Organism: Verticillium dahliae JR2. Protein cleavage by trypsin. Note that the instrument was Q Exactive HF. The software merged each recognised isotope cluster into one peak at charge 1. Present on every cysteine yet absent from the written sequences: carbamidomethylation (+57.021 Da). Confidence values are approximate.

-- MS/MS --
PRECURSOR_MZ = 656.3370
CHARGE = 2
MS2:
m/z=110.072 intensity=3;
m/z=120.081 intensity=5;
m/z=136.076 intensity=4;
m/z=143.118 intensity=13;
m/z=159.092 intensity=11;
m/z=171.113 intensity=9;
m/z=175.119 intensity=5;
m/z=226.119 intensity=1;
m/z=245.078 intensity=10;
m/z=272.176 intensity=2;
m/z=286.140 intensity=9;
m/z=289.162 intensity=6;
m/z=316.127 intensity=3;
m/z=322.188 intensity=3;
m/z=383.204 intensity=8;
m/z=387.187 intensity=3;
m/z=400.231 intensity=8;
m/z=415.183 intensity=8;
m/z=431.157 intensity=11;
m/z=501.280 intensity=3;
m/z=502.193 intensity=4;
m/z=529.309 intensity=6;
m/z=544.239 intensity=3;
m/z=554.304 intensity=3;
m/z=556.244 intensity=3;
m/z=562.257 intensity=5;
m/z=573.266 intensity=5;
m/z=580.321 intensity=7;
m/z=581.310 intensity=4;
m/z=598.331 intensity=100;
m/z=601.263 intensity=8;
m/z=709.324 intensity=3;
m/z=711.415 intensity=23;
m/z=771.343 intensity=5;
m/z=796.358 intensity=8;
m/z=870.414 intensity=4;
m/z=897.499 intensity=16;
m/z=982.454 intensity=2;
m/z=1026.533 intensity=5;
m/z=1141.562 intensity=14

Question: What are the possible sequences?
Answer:
  AVDEWIPTPQR, 99%

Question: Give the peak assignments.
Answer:
| m/z | ion |
|---|---|
| 143.12 | a2 |
| 159.09 | immonium W |
| 171.11 | b2 |
| 175.12 | y1 |
| 226.12 | int PQ |
| 245.08 | int DE |
| 286.14 | b3 |
| 316.13 | int EW |
| 383.20 | y3-NH3 |
| 387.19 | a4 |
| 400.23 | y3 |
| 415.18 | b4 |
| 431.16 | int DEW |
| 501.28 | y4 |
| 544.24 | int DEWI |
| 573.27 | a5 |
| 580.32 | y5-H2O |
| 581.31 | y5-NH3 |
| 598.33 | y5 |
| 601.26 | b5 |
| 711.42 | y6 |
| 897.50 | y7 |
| 1026.53 | y8 |
| 1141.56 | y9 |

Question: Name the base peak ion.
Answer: That's y5 at m/z 598.331, in other words the last 5 residues (PTPQR), charge 1+.